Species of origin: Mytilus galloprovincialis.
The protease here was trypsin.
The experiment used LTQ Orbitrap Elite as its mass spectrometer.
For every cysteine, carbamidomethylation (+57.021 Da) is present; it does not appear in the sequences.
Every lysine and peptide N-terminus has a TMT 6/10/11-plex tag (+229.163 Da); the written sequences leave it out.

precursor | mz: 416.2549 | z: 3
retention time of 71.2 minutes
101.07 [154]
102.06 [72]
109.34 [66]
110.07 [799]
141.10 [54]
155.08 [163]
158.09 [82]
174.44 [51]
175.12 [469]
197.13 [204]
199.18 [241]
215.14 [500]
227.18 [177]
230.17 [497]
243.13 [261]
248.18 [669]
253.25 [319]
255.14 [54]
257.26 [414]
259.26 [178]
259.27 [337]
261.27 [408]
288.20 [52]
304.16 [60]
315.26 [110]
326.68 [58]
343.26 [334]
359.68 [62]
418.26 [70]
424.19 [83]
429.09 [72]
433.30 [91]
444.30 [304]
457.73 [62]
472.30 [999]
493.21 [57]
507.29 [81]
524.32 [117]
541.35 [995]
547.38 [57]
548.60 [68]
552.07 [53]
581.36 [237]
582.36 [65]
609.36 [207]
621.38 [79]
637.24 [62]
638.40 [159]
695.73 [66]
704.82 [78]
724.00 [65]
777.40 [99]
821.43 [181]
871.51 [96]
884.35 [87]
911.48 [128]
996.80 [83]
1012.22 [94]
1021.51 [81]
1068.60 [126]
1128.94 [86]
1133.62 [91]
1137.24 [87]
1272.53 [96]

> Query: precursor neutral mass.
(m/z − 1.00728) × 3 = 1245.743 Da.

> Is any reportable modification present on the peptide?
Nope.

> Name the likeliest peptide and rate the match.
LEHPPGVLR
Estimated probability: 99%

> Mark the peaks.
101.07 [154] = ?
102.06 [72] = E immonium
109.34 [66] = ?
110.07 [799] = H immonium
141.10 [54] = ?
155.08 [163] = internal PG
158.09 [82] = y1-17
174.44 [51] = ?
175.12 [469] = y1
197.13 [204] = ?
199.18 [241] = ?
215.14 [500] = ?
227.18 [177] = ?
230.17 [497] = cleaved tag
243.13 [261] = ?
248.18 [669] = ?
253.25 [319] = ?
255.14 [54] = ?
257.26 [414] = ?
259.26 [178] = ?
259.27 [337] = ?
261.27 [408] = ?
288.20 [52] = y2
304.16 [60] = ?
315.26 [110] = a1
326.68 [58] = ?
343.26 [334] = b1
359.68 [62] = ?
418.26 [70] = ?
424.19 [83] = ?
429.09 [72] = ?
433.30 [91] = ?
444.30 [304] = ?
457.73 [62] = ?
472.30 [999] = b2
493.21 [57] = ?
507.29 [81] = ?
524.32 [117] = y5-17
541.35 [995] = y5
547.38 [57] = ?
548.60 [68] = ?
552.07 [53] = ?
581.36 [237] = a3
582.36 [65] = ?
609.36 [207] = b3
621.38 [79] = y6-17
637.24 [62] = ?
638.40 [159] = y6
695.73 [66] = ?
704.82 [78] = ?
724.00 [65] = ?
777.40 [99] = ?
821.43 [181] = ?
871.51 [96] = ?
884.35 [87] = ?
911.48 [128] = ?
996.80 [83] = ?
1012.22 [94] = ?
1021.51 [81] = ?
1068.60 [126] = ?
1128.94 [86] = ?
1133.62 [91] = ?
1137.24 [87] = ?
1272.53 [96] = ?